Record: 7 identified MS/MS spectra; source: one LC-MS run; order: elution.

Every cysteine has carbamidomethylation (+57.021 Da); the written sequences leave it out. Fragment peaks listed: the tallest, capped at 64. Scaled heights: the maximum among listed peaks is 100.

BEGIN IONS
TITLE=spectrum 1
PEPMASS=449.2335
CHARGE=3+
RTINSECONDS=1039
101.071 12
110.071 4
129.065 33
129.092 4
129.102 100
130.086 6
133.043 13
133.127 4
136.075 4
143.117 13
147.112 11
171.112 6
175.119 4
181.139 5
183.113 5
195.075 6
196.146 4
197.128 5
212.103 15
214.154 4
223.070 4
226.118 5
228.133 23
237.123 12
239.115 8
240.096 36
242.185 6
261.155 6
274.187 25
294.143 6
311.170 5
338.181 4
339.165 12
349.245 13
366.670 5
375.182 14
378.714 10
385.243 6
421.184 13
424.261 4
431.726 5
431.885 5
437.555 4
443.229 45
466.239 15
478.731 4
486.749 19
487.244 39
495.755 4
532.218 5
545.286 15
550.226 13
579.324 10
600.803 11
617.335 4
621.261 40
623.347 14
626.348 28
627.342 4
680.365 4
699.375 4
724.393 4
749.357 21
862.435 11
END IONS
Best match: QQVQLKAECNK
Estimated confidence: 0.99
Chemical formula: C55H96N18O19S; Calculated monoisotopic mass: 1344.6820 Da; Bonds covered: 9 of 10; Stretches of unproven order: none
Annotation:
- a1, 101.071
- y1-H2O, 129.102
- y1-NH3, 130.086
- immonium C(cam), 133.043
- y1, 147.112
- internal QV, 228.133
- b2-H2O, 239.115
- b2-NH3, 240.096
- internal LK, 242.185
- y2, 261.155
- b3-H2O, 338.181
- b3-NH3, 339.165
- y6-NH3++, 366.670
- y6++, 375.182
- y3, 421.184
- y7++, 431.726
- precursor-H2O+++, 443.229
- b4-H2O, 466.239
- y8-H2O++, 486.749
- y8-NH3++, 487.244
- y8++, 495.755
- y4-H2O, 532.218
- y9++, 545.286
- y4, 550.226
- b5-H2O, 579.324
- y10-NH3++, 600.803
- y5, 621.261
- y6, 749.357
- y7, 862.435

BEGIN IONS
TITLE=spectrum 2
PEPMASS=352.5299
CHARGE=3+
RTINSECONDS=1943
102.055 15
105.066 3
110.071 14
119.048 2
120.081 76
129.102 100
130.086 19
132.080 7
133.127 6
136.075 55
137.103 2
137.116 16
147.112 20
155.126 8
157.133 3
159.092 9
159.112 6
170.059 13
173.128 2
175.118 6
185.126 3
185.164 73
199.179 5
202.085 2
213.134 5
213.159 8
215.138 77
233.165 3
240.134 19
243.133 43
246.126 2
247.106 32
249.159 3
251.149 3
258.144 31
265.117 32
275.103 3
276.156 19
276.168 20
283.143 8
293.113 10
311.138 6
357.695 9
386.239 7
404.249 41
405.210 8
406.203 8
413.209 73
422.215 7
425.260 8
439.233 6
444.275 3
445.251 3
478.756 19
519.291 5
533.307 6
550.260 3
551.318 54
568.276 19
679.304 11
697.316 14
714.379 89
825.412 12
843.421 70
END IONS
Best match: VIEYFKEK
Estimated confidence: 0.99
Chemical formula: C51H78N10O14; Calculated monoisotopic mass: 1054.5699 Da; Bonds covered: 7 of 7; Stretches of unproven order: none
Annotation:
- immonium E, 102.055
- immonium F, 120.081
- y1-H2O, 129.102
- y1-NH3, 130.086
- immonium Y, 136.075
- y1, 147.112
- a2, 185.164
- b2, 213.159
- internal IE-CO, 215.138
- internal IE, 243.133
- y2-H2O, 258.144
- internal EY-CO, 265.117
- internal EY-H2O, 275.103
- y2, 276.156
- internal FK, 276.168
- internal YF-CO, 283.143
- internal EY, 293.113
- internal YF, 311.138
- y5++, 357.695
- y3-H2O, 386.239
- y3, 404.249
- internal FKE, 405.210
- y6-H2O++, 413.209
- y6++, 422.215
- internal YFK, 439.233
- y7++, 478.756
- y4-H2O, 533.307
- y4, 551.318
- internal EYFK, 568.276
- y5, 714.379
- y6-H2O, 825.412
- y6, 843.421

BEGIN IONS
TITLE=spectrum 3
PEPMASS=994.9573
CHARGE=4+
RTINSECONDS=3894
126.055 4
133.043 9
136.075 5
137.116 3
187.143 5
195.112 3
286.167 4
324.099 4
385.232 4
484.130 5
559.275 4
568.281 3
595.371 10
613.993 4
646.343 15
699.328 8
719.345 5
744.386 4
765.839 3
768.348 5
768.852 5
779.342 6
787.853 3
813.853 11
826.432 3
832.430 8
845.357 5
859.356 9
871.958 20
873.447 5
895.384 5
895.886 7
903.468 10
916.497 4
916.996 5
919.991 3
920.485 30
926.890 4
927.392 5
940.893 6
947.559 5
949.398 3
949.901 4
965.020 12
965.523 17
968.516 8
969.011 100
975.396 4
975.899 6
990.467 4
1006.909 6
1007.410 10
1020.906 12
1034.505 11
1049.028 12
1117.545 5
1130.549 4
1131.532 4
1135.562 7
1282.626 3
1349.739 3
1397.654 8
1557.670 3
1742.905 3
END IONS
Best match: TLTHEHLAMTFDCCYCPPPPCQEAISKEPIVM(ox)K
Estimated confidence: 0.90
Chemical formula: C171H266N44O53S6; Calculated monoisotopic mass: 3975.7796 Da; Bonds covered: 14 of 32; Stretches of unproven order: T1-H6, P19-E23, A24-K33
Annotation:
- immonium C(cam), 133.043
- immonium Y, 136.075
- a2, 187.143
- internal PP, 195.112
- internal CY, 324.099
- internal CCY, 484.130
- b10-H2O++, 559.275
- b10++, 568.281
- y16+++, 613.993
- y17+++, 646.343
- b12++, 699.328
- b6, 719.345
- b13++, 779.342
- b7, 832.430
- b14++, 859.356
- y15++, 871.958
- b8, 903.468
- y16++, 920.485
- b15++, 940.893
- b23+++, 949.398
- y17++, 969.011
- precursor-H2O++++, 990.467
- b16++, 1020.906
- b9, 1034.505
- y18++, 1049.028
- b10-H2O, 1117.545
- y19++, 1130.549
- b10, 1135.562
- b11, 1282.626
- b12, 1397.654
- b13, 1557.670
- y15, 1742.905

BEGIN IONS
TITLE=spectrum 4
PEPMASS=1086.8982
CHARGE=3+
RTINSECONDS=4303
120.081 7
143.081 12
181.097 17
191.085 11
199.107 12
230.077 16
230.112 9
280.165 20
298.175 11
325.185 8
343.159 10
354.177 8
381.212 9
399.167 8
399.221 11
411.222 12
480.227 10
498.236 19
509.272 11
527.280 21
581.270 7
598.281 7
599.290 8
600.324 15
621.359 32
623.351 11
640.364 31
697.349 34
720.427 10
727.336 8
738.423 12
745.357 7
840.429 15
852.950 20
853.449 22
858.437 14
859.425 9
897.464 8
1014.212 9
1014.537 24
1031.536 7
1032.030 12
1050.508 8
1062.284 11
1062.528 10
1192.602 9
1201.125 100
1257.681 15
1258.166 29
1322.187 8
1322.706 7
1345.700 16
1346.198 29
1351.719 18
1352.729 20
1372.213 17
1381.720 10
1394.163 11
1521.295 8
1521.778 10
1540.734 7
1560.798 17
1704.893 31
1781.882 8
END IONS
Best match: SMPTVTQIPLEGSNVPQQPQYKDVPITYK
Estimated confidence: 0.90
Chemical formula: C146H232N36O46S; Calculated monoisotopic mass: 3257.6642 Da; Bonds covered: 9 of 28; Stretches of unproven order: S1-V5, T6-Q7, P9-E11, G12-V15, P16-Q18, P19-D23, P25-I26, T27-K29
Annotation:
- a2, 191.085
- internal PTV-H2O, 280.165
- internal PTV, 298.175
- internal VPQ, 325.185
- internal PQQ, 354.177
- b4-H2O, 399.167
- internal PTVT, 399.221
- y3, 411.222
- b5-H2O, 498.236
- internal PTVTQ, 527.280
- internal PLEGSN, 598.281
- b6-H2O, 599.290
- y5, 621.359
- internal PTVTQI, 640.364
- y6, 720.427
- b7-H2O, 727.336
- b7, 745.357
- b8-H2O, 840.429
- y14++, 852.950
- y14++ 13C, 853.449
- b8, 858.437
- y18++, 1031.536
- y18++ 13C, 1032.030
- y21-NH3++, 1192.602
- y21++, 1201.125
- y22++, 1257.681
- y11, 1351.719
- y11 13C, 1352.729
- y24++, 1372.213
- y14, 1704.893

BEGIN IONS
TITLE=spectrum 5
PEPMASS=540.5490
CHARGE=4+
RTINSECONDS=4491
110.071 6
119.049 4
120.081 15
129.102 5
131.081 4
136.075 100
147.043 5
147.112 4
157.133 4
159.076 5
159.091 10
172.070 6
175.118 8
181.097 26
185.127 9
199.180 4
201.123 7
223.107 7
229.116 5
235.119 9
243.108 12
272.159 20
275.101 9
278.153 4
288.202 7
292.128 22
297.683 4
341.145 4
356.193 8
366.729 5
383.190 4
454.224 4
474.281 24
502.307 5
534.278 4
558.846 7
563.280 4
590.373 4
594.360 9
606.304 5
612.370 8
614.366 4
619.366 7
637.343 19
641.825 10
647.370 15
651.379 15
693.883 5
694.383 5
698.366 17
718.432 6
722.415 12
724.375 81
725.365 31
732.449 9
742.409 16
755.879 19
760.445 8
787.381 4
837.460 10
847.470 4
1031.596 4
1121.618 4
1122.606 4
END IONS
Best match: YQSALLPHKGNILSYWIR
Estimated confidence: 0.99
Chemical formula: C102H155N27O25; Calculated monoisotopic mass: 2158.1687 Da; Bonds covered: 10 of 17; Stretches of unproven order: Y1-Q2, S3-L5, H8-I12
Annotation:
- immonium H, 110.071
- internal SA-CO, 131.081
- immonium Y, 136.075
- internal AL-CO, 157.133
- internal SA, 159.076
- immonium W, 159.091
- internal GN, 172.070
- y1, 175.118
- internal AL, 185.127
- internal LS, 201.123
- internal PH, 235.119
- internal SAL, 272.159
- b2-NH3, 275.101
- y2, 288.202
- b2, 292.128
- y3, 474.281
- internal PHKGN, 534.278
- b5, 563.280
- y4, 637.343
- y11++, 693.883
- y11++ 13C, 694.383
- y5, 724.375
- y12++, 742.409
- y6, 837.460

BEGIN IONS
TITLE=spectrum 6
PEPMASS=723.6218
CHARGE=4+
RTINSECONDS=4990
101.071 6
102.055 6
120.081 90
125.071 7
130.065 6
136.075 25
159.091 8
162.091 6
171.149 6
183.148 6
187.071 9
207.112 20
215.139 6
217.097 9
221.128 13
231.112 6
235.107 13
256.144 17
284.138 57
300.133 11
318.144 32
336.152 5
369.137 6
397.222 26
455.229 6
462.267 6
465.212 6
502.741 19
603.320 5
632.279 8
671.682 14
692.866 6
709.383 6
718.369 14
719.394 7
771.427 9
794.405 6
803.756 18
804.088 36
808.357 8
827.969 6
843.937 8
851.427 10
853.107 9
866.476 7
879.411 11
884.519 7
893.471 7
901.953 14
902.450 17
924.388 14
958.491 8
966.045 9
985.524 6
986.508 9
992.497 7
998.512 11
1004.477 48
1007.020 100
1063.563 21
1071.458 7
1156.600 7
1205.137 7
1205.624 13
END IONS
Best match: FSTFPWLPLTTTDRHVLSSNESSLR
Estimated confidence: 0.99
Chemical formula: C130H199N35O40; Calculated monoisotopic mass: 2890.4614 Da; Bonds covered: 12 of 24; Stretches of unproven order: F1-S2, L7-P8, T11-D13, R14-V16, S18-E21, S22-R25
Annotation:
- immonium E, 102.055
- immonium F, 120.081
- immonium W, 159.091
- a2, 207.112
- internal LT, 215.139
- b2-H2O, 217.097
- b2, 235.107
- internal PW-CO, 256.144
- internal PW, 284.138
- b3-H2O, 318.144
- b3, 336.152
- internal PWL, 397.222
- y4, 462.267
- b4-H2O, 465.212
- b17+++, 671.682
- y12++, 692.866
- y19+++, 709.383
- y21+++, 803.756
- y21+++ 13C, 804.088
- y15++, 851.427
- y8, 879.411
- y16++, 901.953
- y16++ 13C, 902.450
- y17++, 958.491
- y9, 992.497
- b17-NH3++, 998.512
- b17++, 1007.020
- y19++, 1063.563
- y20++, 1156.600
- y21++, 1205.137

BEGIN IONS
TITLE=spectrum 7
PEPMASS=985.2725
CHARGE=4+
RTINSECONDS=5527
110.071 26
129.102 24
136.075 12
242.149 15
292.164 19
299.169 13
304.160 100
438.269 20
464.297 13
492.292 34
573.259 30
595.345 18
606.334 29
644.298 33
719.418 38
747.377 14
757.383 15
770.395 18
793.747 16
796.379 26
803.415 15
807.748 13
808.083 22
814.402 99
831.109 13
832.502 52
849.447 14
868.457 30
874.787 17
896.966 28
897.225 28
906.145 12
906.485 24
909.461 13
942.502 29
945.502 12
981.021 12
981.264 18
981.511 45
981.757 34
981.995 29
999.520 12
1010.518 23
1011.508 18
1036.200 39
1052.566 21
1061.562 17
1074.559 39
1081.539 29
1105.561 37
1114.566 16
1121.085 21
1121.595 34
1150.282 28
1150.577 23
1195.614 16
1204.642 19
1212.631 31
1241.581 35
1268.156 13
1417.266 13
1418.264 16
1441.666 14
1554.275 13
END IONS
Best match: AGLLHNILPSQSTDLHHSVGTELLSLVYKGIAPGDER
Estimated confidence: 0.90
Chemical formula: C174H281N49O55; Calculated monoisotopic mass: 3937.0698 Da; Bonds covered: 17 of 36; Stretches of unproven order: A1-L3, L4-H5, P9-D14, L15-H16, S18-L23, L24-L26, P33-D35, E36-R37
Annotation:
- immonium H, 110.071
- immonium Y, 136.075
- b3, 242.149
- internal YK, 292.164
- y2, 304.160
- internal NILP, 438.269
- a5, 464.297
- b5, 492.292
- y5, 573.259
- b6, 606.334
- y6, 644.298
- b7, 719.418
- y7, 757.383
- b23+++, 807.748
- b23+++ 13C, 808.083
- y8, 814.402
- y23+++, 831.109
- b8, 832.502
- b16++, 849.447
- b17-NH3++, 909.461
- y9, 942.502
- precursor-NH3++++, 981.021
- precursor-NH3++++ 13C, 981.264
- precursor-NH3++++ 13C2, 981.511
- precursor-NH3++++ 13C3, 981.757
- b28+++, 999.520
- y29+++, 1036.200
- y20++, 1052.566
- b21-NH3++, 1081.539
- y10, 1105.561
- y21++, 1121.085
- y21++ 13C, 1121.595
- y11, 1204.642
- b27++, 1417.266

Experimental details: Sample: Homo sapiens. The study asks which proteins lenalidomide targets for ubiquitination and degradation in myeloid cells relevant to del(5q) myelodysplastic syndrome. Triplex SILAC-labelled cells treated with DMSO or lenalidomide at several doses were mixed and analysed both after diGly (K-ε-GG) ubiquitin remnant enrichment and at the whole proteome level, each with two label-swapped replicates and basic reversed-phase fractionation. Sample conditions: extract: whole proteome; method: triplex SILAC (light/medium/heavy), basic reversed-phase fractionation, Q Exactive; silac mix: light lenalidomide 1 uM, medium lenalidomide 10 uM, heavy DMSO; fraction: 11. Proteolysis was carried out with trypsin. Fragmentation: HCD.